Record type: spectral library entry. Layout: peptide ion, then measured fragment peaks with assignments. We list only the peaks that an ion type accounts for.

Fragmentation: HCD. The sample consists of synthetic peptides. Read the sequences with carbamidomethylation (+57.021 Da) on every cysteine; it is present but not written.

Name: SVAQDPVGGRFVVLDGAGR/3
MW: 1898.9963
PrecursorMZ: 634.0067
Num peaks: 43
112.087 3 imm(R-NH3)
120.081 28 imm(F)
129.066 3 GA internal
129.102 39 VG-CO internal
157.097 3 VG internal
158.092 7 y1-NH3
159.113 77 a2
169.097 5 b2-H2O
169.133 8 PV-CO internal
175.119 20 y1
185.092 6 DP-CO internal
187.107 33 b2
197.128 7 PV internal
200.103 15 AQ internal
201.123 10 LD-CO internal
213.087 4 DP internal
215.115 3 y2-NH3
229.119 5 LD internal
238.117 4 y5²⁺
240.133 5 b3-H2O
244.092 5 QD internal
258.145 8 b3
315.129 11 AQD internal
343.170 3 y4-NH3
360.199 70 y4
457.213 5 y5-H2O
458.200 5 y5-NH3
467.272 5 PVGGR internal
475.224 21 y5
588.306 7 y6
602.333 12 y12²⁺
687.379 6 y7
691.390 6 y14-H2O²⁺
691.884 8 y14-NH3²⁺
692.383 9 y14-NH3²⁺ 13C
700.393 100 y14²⁺
757.907 11 y15²⁺
786.440 5 y8
821.933 7 y16²⁺
857.457 14 y17²⁺
857.956 18 y17²⁺ 13C
933.508 4 y9
1186.626 6 y12-NH3
Confidence in the match: confident, 99%

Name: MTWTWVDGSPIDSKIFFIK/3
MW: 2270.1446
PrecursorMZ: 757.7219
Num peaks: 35
104.053 12 imm(M)
120.081 32 imm(F)
129.102 39 y1-H2O
130.086 14 y1-NH3
147.113 25 y1
159.092 100 imm(W)
183.149 19 PI-CO internal
205.100 29 a2
211.144 16 PI internal
233.094 17 b2
260.139 31 TW-CO internal
260.198 9 y2
261.161 9 IF internal
270.124 11 TW-H2O internal
288.135 51 TW internal
326.173 12 PID internal
401.167 21 b3-H2O
407.265 14 y3
419.174 10 b3
554.337 12 y4
604.359 52 y10²⁺
676.385 10 y12²⁺
676.888 13 y12²⁺ 13C
733.898 24 y13²⁺
783.430 24 y14²⁺
876.469 16 y15²⁺
882.537 13 y7
926.997 9 y16²⁺
997.561 25 y8
1110.653 15 y9
1207.707 39 y10
1294.751 9 y11
1351.758 9 y12
1352.751 13 y12 13C
1466.775 18 y13
Confidence in the match: confident, 99%

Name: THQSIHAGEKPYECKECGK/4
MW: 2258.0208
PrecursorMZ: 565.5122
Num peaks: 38
110.071 23 imm(H)
129.102 20 y1-H2O
211.119 6 a2
239.114 62 b2
352.677 40 b6²⁺
364.168 7 y3
367.174 9 b3
388.197 13 b7²⁺
391.169 16 y6²⁺
396.202 5 b11³⁺
493.211 7 y4
493.573 5 b13³⁺
540.250 63 y18⁴⁺
540.500 82 y18⁴⁺ 13C
545.275 5 b10²⁺
549.281 14 b5-H2O
550.258 18 b5-NH3
561.010 67 precursor-H2O⁴⁺
561.260 100 precursor-NH3⁴⁺
561.509 81 precursor-NH3⁴⁺ 13C
567.293 13 b5
585.749 16 y9²⁺
621.296 6 y5
631.634 14 y16³⁺
649.808 10 y10²⁺
674.313 68 y17³⁺
674.645 98 y17³⁺ 13C
685.974 4 b17³⁺
704.343 7 b6
705.324 7 y11-H2O²⁺
720.004 10 y18³⁺
739.869 10 b13²⁺
742.826 30 y12²⁺
778.346 54 y13²⁺
781.341 12 y6
846.886 11 y14²⁺
910.381 5 y7
1170.506 7 y9
Confidence in the match: confident, 99%

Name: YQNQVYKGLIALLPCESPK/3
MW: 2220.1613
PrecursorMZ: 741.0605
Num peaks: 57
129.102 20 y1-H2O
130.086 2 y1-NH3
136.076 33 imm(Y)
147.112 6 y1
157.132 2 IA-CO internal
171.113 2 GL internal
183.148 5 LP-CO internal
185.128 5 IA internal
199.179 6 LI-CO internal
211.143 3 LP internal
226.155 2 y2-H2O
227.175 3 LI internal
243.109 11 QN internal
244.165 5 y2
258.090 5 PC internal
275.101 4 b2-NH3
284.198 2 GLI internal
292.128 13 b2
292.164 4 YK internal
298.213 3 LIA internal
331.198 5 y3
342.175 7 NQV internal
359.166 13 y6²⁺
371.168 3 QNQ internal
377.112 3 CES internal
387.134 6 PCE internal
406.171 3 b3
412.290 3 KGLI internal
460.241 5 y4
474.167 16 PCES internal
534.231 3 b4
547.786 2 b9²⁺
604.329 3 b10²⁺
616.273 3 b5-NH3
620.270 6 y5
631.338 3 b11-NH3²⁺
633.293 8 b5
639.847 3 b11²⁺
699.312 4 y6-H2O
713.397 3 y13²⁺
717.323 100 y6
796.359 4 b6
812.393 2 y7-H2O
830.408 28 y7
943.490 15 y8
957.006 3 y17-NH3²⁺
965.518 8 y17²⁺
981.471 7 b8
1014.530 24 y9
1066.568 3 a9
1077.543 2 b9-NH3
1094.573 12 b9
1127.625 7 y10
1207.638 4 b10
1278.676 5 b11
1297.716 4 y12
1391.746 3 b12
Confidence in the match: confident, 99%